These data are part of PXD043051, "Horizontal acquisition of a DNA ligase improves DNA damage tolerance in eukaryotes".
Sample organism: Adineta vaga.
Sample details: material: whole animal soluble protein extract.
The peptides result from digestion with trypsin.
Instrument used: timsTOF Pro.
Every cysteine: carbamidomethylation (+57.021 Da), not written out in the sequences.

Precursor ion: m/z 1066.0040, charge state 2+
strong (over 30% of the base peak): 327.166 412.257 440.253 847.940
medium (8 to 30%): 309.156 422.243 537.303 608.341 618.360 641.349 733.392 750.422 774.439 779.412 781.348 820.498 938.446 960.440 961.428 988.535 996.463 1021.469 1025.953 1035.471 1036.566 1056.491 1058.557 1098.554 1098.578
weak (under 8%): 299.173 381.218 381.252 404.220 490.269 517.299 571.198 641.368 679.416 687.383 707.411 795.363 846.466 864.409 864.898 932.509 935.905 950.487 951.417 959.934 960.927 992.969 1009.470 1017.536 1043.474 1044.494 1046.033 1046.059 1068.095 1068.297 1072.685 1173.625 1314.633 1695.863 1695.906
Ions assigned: 938.45 [b8]; 774.44 [y8]; 781.35 [y15++]; 960.44 [y18++ iso1]; 641.35 [b6]; 517.30 [y5]; 404.22 [y4]; 959.93 [y18++]; 992.97 [b19++]; 951.42 [y18-NH3++]; 864.41 [b16++]; 1009.47 [y19++]
Possible peptides:
#1 IVEIDAHCGCAMSGLIADAK (very likely, 90%)
Chemical formula: C88H147N25O30S3
Calculated monoisotopic mass: 2129.9908 Da
Precursor mass error: +1.3 ppm
Bonds covered: 9 of 19
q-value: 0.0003
Measured neutral mass: 2129.993 Da
Stretches of unproven order: E3-D5, H7-C8, G9-M12, S13-L15, A17-A19